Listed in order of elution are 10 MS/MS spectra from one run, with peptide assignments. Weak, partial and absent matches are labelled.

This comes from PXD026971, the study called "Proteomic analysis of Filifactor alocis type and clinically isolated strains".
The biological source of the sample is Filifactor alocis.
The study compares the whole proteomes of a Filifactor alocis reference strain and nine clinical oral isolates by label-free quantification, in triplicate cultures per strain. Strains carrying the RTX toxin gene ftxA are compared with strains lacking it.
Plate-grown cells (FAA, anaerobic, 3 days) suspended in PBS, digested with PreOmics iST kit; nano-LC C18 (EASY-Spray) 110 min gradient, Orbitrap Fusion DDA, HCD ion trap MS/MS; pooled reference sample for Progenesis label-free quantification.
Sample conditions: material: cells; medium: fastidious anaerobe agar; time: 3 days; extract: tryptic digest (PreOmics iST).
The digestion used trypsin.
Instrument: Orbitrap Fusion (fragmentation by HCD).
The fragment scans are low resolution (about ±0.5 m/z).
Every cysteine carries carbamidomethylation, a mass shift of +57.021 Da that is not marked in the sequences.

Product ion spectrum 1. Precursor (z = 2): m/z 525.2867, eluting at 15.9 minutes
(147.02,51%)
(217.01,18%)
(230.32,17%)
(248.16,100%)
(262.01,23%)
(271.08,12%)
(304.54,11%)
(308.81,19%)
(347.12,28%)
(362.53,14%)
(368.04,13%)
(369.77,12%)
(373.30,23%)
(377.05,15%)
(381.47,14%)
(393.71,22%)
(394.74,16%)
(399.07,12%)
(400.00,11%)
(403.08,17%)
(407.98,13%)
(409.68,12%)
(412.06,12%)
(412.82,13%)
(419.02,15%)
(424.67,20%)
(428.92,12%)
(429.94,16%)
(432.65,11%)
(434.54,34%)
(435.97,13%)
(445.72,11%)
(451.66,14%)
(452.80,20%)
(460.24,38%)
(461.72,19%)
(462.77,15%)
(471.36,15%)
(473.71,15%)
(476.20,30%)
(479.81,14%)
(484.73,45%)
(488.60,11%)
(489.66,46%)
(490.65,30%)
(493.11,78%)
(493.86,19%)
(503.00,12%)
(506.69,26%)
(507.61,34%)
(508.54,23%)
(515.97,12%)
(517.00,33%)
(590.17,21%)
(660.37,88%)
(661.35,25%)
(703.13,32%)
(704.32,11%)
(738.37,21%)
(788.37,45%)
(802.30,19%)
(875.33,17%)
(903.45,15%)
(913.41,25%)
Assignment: M[Oxidation]NKAELVTK - near certain, 99%
Peaks accounted for: 147.02 is y1; 248.16 is y2; 262.01 is b2; 347.12 is y3; 451.66 is y8^2; 460.24 is y4; 517.00 is p-17^2; 590.17 is b5; 660.37 is y6; 661.35 is y6 isotope; 703.13 is b6; 704.32 is b6 isotope; 788.37 is y7; 802.30 is b7; 903.45 is b8

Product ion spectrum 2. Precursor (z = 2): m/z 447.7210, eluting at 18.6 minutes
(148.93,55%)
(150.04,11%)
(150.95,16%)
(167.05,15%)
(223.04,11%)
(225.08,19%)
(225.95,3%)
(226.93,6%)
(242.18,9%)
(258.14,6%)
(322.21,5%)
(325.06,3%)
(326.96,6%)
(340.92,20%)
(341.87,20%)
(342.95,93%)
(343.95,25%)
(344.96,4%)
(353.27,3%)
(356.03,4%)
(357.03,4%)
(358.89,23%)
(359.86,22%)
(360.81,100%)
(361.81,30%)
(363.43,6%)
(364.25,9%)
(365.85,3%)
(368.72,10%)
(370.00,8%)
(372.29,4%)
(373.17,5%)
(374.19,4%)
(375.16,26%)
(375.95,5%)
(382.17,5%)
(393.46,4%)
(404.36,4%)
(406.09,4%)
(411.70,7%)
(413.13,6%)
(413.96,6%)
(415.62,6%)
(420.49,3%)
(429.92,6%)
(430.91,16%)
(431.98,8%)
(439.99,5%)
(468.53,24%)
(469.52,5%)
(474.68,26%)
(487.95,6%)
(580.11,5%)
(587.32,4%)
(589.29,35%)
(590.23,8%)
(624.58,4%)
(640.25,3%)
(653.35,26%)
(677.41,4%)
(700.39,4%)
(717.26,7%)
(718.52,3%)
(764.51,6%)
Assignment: IQTTEM[Oxidation]R - likely, 70%
Peaks accounted for: 225.08 is b2-17; 242.18 is b2; 322.21 is y2; 325.06 is b3-18; 342.95 is b3; 653.35 is y5

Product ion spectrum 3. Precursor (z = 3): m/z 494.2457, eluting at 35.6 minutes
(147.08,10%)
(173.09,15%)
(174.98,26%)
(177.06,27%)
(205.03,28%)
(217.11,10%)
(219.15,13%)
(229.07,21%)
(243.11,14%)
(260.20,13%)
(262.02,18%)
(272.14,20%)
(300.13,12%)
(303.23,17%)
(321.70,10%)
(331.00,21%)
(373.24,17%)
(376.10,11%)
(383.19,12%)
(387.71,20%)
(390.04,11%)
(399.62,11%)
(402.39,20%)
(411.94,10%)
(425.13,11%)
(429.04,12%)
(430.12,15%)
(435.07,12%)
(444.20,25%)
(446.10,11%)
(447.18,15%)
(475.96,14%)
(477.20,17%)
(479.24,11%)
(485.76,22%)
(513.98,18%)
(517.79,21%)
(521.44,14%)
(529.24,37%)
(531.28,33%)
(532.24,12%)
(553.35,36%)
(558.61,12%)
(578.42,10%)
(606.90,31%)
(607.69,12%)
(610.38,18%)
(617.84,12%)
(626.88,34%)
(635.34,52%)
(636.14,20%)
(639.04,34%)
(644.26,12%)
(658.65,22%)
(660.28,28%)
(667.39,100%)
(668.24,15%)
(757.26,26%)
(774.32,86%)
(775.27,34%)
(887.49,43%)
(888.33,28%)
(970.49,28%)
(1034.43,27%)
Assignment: FGGNAM[Oxidation]INEEVKR - near certain, 99%
Peaks accounted for: 174.98 is y1; 177.06 is a2; 205.03 is b2; 262.02 is b3; 303.23 is y2; 376.10 is b4; 387.71 is y6^2; 430.12 is b5-17; 444.20 is y7^2; 447.18 is b5; 517.79 is y8^2; 531.28 is y4; 532.24 is y4 isotope; 553.35 is y9^2; 610.38 is y10^2; 639.04 is y11^2; 660.28 is y5; 667.39 is y12^2; 774.32 is y6; 775.27 is y6 isotope; 887.49 is y7; 888.33 is y7 isotope; 1034.43 is y8

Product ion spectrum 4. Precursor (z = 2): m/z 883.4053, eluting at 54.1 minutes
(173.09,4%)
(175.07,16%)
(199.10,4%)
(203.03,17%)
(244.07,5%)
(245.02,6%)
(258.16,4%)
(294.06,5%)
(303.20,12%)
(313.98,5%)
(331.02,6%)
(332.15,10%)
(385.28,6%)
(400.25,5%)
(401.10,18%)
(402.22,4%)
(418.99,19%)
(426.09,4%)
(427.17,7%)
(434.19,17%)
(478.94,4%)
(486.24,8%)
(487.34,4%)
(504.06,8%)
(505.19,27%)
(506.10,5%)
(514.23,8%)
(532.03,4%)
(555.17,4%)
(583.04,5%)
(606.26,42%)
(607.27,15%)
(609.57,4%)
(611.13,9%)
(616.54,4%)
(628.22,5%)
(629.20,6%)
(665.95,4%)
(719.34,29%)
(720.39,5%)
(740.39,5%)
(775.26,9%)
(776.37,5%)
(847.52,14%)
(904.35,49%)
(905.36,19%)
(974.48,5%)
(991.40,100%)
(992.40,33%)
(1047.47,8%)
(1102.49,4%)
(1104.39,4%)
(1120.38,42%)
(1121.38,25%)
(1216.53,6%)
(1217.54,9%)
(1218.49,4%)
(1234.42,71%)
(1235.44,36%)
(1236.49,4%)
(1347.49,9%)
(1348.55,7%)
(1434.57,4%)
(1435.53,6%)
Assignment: SDESLNESGQLTAMQR - near certain, 99%
Peaks accounted for: 175.07 is y1 or a2; 203.03 is b2; 303.20 is y2; 313.98 is b3-18; 332.15 is b3; 401.10 is b4-18; 402.22 is b4-18 isotope; 418.99 is b4; 434.19 is y3; 504.06 is a5; 505.19 is y4; 506.10 is y4 isotope; 514.23 is b5-18; 532.03 is b5; 606.26 is y5; 607.27 is y5 isotope; 628.22 is b6-18; 629.20 is b6-17; 719.34 is y6; 720.39 is y6 isotope; 775.26 is b7; 776.37 is b7 isotope; 847.52 is y7; 904.35 is y8; 905.36 is y8 isotope; 974.48 is y9-17; 991.40 is y9; 992.40 is y9 isotope; 1047.47 is b10; 1102.49 is y10-18; 1120.38 is y10; 1121.38 is y10 isotope; 1216.53 is y11-18; 1217.54 is y11-17; 1218.49 is y11-17 isotope; 1234.42 is y11; 1235.44 is y11 isotope; 1347.49 is y12; 1348.55 is y12 isotope; 1434.57 is y13; 1435.53 is a14

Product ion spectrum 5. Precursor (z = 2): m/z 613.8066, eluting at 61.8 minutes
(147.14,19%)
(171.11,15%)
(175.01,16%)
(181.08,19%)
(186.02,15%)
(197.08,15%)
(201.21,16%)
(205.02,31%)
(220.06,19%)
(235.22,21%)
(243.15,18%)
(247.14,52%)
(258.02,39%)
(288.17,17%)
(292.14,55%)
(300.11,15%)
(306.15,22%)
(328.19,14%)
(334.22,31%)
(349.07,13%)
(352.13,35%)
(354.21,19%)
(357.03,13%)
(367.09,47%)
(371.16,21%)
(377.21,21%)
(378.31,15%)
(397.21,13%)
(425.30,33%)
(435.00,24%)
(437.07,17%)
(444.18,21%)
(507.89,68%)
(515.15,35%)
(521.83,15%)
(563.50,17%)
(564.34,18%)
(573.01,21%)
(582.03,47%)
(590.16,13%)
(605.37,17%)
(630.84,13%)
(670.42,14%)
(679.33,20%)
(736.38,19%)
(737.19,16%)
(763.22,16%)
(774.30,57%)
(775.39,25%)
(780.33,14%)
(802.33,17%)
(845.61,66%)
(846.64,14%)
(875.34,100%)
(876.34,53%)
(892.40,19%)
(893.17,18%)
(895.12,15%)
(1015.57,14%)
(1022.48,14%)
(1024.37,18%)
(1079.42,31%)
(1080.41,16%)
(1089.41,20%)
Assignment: M[Oxidation]GFTGNLLTEK - near certain, 99%
Peaks accounted for: 147.14 is y1; 205.02 is b2; 352.13 is b3; 377.21 is y3; 435.00 is b4-18; 774.30 is y7; 775.39 is y7 isotope; 875.34 is y8; 876.34 is y8 isotope; 1022.48 is y9; 1079.42 is y10

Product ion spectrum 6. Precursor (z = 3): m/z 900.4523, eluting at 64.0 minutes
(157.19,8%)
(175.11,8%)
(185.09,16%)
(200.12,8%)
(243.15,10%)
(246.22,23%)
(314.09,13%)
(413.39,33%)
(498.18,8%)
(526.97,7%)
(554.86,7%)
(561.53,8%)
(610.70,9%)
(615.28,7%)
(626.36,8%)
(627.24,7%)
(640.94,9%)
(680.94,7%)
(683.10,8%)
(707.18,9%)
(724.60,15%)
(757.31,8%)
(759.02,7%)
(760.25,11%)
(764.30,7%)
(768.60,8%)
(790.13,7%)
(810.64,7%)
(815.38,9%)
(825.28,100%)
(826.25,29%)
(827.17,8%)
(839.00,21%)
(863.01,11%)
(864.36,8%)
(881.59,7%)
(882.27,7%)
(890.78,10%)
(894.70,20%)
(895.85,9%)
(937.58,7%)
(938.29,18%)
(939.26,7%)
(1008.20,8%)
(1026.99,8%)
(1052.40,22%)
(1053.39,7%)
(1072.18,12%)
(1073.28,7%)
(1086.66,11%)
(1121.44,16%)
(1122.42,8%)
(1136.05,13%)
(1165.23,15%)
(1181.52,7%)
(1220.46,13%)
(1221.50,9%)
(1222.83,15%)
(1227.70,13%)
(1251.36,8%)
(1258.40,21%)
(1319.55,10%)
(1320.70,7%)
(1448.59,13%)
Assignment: IAADGEGASHLVVVEAQNLPTEHDAR - near certain, 99%
Peaks accounted for: 175.11 is y1; 185.09 is b2; 314.09 is y5^2; 413.39 is y7^2; 498.18 is y4; 610.70 is b13^2; 626.36 is y11^2; 724.60 is b15^2; 760.25 is b16^2; 790.13 is y14^2; 815.38 is b17-18^2 or y23^3; 825.28 is y7; 826.25 is y7 isotope; 863.01 is y25^3; 881.59 is b18^2; 894.70 is p-18^3; 938.29 is y8; 939.26 is y8 isotope; 1008.20 is y18^2; 1052.40 is y9; 1053.39 is y9 isotope; 1072.18 is y20^2; 1121.44 is b12; 1122.42 is b12 isotope; 1165.23 is y22^2; 1220.46 is b13; 1221.50 is b13 isotope; 1222.83 is y23^2; 1227.70 is b24^2; 1251.36 is y11; 1258.40 is y24^2; 1319.55 is b14; 1320.70 is b14 isotope; 1448.59 is b15

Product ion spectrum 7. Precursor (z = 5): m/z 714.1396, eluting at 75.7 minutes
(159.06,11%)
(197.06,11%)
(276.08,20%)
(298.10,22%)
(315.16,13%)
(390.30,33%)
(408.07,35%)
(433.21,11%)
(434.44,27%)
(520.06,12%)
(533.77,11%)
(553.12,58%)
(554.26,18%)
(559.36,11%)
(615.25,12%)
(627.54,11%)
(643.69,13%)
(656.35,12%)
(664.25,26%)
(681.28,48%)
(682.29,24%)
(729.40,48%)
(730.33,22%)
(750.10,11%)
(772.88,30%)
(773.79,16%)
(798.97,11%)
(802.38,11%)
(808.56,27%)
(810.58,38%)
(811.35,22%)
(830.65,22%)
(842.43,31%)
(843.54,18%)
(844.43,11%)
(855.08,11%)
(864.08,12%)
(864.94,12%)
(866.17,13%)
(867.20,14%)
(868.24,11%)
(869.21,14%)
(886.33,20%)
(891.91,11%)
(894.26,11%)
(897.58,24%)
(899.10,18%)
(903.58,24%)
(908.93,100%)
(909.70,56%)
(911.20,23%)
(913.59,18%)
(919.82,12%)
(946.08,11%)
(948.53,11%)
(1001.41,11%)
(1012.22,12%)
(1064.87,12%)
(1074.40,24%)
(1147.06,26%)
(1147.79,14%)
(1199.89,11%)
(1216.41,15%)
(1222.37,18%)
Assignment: WKEDLGIPVVHFDGDQADERNFSTEQYNTR - near certain, 99%
Peaks accounted for: 159.06 is immonium W; 276.08 is y2; 298.10 is b2-17; 315.16 is b2; 390.30 is y3; 520.06 is b9^2; 553.12 is y4; 554.26 is y4 isotope; 559.36 is b4; 664.25 is y5-17; 681.28 is y5; 682.29 is y5 isotope; 729.40 is b6; 730.33 is b6 isotope; 772.88 is y12^2; 810.58 is y6; 842.43 is b7; 843.54 is b7 isotope; 855.08 is b15^2; 886.33 is b23^3; 911.20 is y7; 1012.22 is b18^2; 1147.06 is y19^2

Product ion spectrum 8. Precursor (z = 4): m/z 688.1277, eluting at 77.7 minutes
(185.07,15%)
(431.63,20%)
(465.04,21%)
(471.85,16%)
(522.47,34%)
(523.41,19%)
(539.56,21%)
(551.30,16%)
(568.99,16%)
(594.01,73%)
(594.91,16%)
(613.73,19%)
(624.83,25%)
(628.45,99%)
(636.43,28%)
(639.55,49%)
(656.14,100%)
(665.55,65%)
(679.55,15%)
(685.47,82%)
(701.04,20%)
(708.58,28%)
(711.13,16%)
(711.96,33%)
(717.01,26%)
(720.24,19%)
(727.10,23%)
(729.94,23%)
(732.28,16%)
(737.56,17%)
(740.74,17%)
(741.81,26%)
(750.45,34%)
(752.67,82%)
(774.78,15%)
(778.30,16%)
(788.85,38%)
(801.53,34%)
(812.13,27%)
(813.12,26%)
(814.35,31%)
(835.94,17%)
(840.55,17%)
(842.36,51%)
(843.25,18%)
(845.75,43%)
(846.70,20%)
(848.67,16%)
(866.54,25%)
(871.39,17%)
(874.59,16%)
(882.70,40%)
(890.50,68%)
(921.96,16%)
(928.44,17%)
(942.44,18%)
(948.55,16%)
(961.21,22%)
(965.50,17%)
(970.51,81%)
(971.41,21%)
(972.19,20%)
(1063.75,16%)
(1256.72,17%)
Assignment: TNTLIRDGVPSIINPDDKAGLEAALR - very likely, 90%
Peaks accounted for: 465.04 is y9^2; 522.47 is y10^2; 594.01 is y17^3; 628.45 is y12^2; 685.47 is y13^2; 741.81 is y14^2; 812.13 is y23^3; 814.35 is b7; 842.36 is y16^2; 845.75 is y24^3; 871.39 is b8; 890.50 is y17^2; 928.44 is y9; 970.51 is b9; 971.41 is b9 isotope

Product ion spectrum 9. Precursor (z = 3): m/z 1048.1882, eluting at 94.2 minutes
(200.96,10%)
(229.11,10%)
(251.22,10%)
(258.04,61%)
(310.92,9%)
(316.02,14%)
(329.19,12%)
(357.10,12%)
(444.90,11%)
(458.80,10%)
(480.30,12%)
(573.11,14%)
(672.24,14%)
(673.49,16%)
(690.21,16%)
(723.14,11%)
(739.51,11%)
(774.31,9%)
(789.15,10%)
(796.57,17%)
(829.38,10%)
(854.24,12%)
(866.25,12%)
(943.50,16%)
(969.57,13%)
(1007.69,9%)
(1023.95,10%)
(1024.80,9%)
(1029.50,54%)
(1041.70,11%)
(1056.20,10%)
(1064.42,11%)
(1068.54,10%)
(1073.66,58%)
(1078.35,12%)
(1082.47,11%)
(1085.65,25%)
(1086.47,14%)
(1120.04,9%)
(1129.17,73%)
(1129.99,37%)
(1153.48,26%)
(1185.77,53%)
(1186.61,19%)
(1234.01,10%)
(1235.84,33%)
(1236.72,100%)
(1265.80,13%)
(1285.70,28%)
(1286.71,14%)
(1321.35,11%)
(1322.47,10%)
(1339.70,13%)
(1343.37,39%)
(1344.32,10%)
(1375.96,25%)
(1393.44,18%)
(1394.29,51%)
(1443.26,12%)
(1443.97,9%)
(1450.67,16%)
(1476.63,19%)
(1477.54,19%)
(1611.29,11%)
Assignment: AGEVTDVTLSIGDAISHPNTAEHYIAWFK - very likely, 90%
Peaks accounted for: 258.04 is b3; 357.10 is b4; 480.30 is y3; 573.11 is b6; 672.24 is b7; 1068.54 is b11-18; 1085.65 is y19^2; 1120.04 is y20-18^2; 1129.17 is y20^2; 1185.77 is y21^2; 1235.84 is y22^2; 1265.80 is y10; 1285.70 is y23^2; 1343.37 is y24^2; 1393.44 is y25^2; 1443.26 is y26^2; 1476.63 is y12; 1477.54 is y12 isotope

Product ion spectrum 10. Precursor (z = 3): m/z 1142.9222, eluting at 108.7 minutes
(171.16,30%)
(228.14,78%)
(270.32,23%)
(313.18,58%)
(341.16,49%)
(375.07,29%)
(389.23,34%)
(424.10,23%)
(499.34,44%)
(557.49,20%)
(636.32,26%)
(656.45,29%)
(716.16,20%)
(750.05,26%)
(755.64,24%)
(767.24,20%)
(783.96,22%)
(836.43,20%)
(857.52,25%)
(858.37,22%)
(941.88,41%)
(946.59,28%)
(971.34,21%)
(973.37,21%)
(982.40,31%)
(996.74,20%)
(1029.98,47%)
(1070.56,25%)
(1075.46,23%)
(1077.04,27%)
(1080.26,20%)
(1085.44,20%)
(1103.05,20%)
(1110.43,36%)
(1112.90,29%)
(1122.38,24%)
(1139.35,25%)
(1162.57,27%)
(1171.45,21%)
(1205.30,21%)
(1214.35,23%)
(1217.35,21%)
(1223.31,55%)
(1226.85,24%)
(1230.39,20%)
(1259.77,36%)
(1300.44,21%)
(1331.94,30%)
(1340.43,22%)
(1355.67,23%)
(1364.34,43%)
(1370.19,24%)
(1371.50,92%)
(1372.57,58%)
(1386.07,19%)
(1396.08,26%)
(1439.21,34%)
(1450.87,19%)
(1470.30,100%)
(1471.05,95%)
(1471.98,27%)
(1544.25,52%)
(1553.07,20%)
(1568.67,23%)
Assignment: AVGIFPYYAPEEIAHAGGLVPFGVWGGQGPIEK - very likely, 90%
Peaks accounted for: 171.16 is b2; 228.14 is b3; 341.16 is b4; 389.23 is y3; 636.32 is y19^3; 971.34 is y9; 982.40 is b9; 1029.98 is y29^3; 1070.56 is y10; 1077.04 is b21^2; 1110.43 is y22^2; 1223.31 is y24^2; 1340.43 is y26^2; 1371.50 is y13; 1372.57 is y13 isotope; 1450.87 is b13; 1470.30 is y28^2; 1544.25 is y29^2